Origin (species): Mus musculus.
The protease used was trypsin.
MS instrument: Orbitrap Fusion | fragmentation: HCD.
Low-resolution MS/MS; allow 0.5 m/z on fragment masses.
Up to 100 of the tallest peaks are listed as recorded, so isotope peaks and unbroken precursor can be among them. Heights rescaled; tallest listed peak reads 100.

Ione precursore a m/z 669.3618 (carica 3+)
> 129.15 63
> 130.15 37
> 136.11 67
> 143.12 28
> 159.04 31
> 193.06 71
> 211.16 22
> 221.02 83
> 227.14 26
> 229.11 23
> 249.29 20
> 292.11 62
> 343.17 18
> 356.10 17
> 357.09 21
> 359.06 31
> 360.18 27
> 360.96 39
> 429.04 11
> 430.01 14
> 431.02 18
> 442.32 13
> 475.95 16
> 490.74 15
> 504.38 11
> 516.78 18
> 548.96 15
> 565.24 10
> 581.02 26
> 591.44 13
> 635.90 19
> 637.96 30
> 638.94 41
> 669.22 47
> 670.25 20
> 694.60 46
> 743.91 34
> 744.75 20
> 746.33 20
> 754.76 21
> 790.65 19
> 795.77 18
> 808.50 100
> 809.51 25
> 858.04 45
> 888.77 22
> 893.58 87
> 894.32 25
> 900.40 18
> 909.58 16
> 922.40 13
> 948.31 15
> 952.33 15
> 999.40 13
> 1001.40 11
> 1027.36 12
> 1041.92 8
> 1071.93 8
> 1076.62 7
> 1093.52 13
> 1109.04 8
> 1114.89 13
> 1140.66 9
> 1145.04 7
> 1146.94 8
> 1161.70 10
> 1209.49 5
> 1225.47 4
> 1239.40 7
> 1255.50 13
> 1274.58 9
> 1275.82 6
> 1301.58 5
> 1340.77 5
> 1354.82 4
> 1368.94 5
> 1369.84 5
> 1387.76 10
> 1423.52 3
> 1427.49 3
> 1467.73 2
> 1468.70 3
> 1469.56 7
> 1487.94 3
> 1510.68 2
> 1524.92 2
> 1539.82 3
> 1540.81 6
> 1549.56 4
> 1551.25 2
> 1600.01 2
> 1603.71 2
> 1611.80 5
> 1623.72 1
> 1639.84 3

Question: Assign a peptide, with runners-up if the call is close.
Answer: GYAVEVLLEQNRSWLTK [0.99]

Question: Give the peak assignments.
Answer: y1-H2O at 129.15, immonium Y at 136.11, immonium W at 159.04, a2 at 193.06, b2 at 221.02, b3 at 292.11, y3-H2O at 343.17, y3 at 360.96, y8++ at 516.78, y10++ at 637.96, y11++ at 694.60, y12++ at 743.91, y13++ at 808.50, y14++ at 858.04, y15++ at 893.58, y9 at 1161.70, y10 at 1274.58, y11 at 1387.76, y12-H2O at 1468.70

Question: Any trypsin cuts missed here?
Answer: The enzyme failed to cut after R12, giving a count of 1.

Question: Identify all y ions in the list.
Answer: y3, y8, y9, y10, y11, y12, y13, y14 and y15.

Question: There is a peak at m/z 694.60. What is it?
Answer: m/z 694.60 is assigned as y11++, that is, the last 11 residues (LLEQNRSWLTK), charge 2+.